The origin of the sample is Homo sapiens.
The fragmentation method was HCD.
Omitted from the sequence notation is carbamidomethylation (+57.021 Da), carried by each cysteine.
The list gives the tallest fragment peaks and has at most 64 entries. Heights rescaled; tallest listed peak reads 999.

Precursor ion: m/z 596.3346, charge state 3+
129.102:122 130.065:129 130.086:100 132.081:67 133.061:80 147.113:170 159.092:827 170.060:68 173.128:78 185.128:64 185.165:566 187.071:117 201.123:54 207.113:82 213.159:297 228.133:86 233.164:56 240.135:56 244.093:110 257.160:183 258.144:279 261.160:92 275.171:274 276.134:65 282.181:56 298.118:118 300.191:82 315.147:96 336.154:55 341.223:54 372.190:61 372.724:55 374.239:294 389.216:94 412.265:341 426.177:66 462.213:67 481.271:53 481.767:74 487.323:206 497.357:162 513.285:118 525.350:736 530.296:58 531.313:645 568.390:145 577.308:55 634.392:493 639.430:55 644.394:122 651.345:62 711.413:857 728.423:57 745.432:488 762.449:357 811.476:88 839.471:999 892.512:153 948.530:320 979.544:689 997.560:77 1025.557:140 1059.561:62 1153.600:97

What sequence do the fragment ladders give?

The precursor has m/z 596.3346 and charge 3+, which gives a neutral mass of 1785.982 Da.

y ions read from the C-terminal end; the starting point is water plus a proton (19.018):
y1 147.113: +128.095 = K
y2 275.171: +128.058 = Q
y3 374.239: +99.068 = V
y4 487.323: +113.084 = L/I
y5 634.392: +147.069 = F
y6 762.449: +128.057 = Q
y7 948.530: +186.081 = W
Last y ion to whole peptide (MH+): 838.46 = a stretch that the mass alone does not identify

b-ion series, N-terminus onward, starting at 1.007 (a proton):
b? 412.265: +411.258 = a stretch that the mass alone does not identify
b? 525.350: +113.085 = L/I
b? 711.413: +186.063 = a gap that may be W, or A + D, or E + G (this step gives no order)
b? 839.471: +128.058 = Q
b? 1025.557: +186.086 = W
b? 1153.600: +128.043 = Q

Result: <gap 411.258>L<gap 186.063>QWQFLVQK, incomplete where a mass is shown. Leu and Ile weigh the same, so both are written L.

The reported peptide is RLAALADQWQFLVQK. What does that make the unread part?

- RLAA: calculated 411.259, observed 411.258
- AD: calculated 186.064, observed 186.063
The whole peptide comes to 1785.989 Da, against 1785.982 measured.

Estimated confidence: high
Assigned peaks:
- y1, 147.11
- y2, 275.17
- y3, 374.24
- y4, 487.32
- y5, 634.39
- y6, 762.45
- y7, 948.53
- b4, 412.27
- b5, 525.35
- b7, 711.41
- b8, 839.47
- b9, 1025.56
- b10, 1153.60
- b10^2, 577.31
- y1-H2O, 129.10
- y1-NH3, 130.09
- y2-H2O, 257.16
- y2-NH3, 258.14
- y8-NH3, 1059.56
- a5, 497.36
- a8, 811.48
- a9, 997.56
- internal LA, 185.13
- internal LV-CO, 185.17
- internal AD, 187.07
- internal LV, 213.16
- internal VQ, 228.13
- internal FL-CO, 233.16
- internal DQ, 244.09
- internal FL, 261.16
- internal QF, 276.13
- internal QW, 315.15
- internal QFL, 389.22
- internal WQF, 462.21
- imm(W), 159.09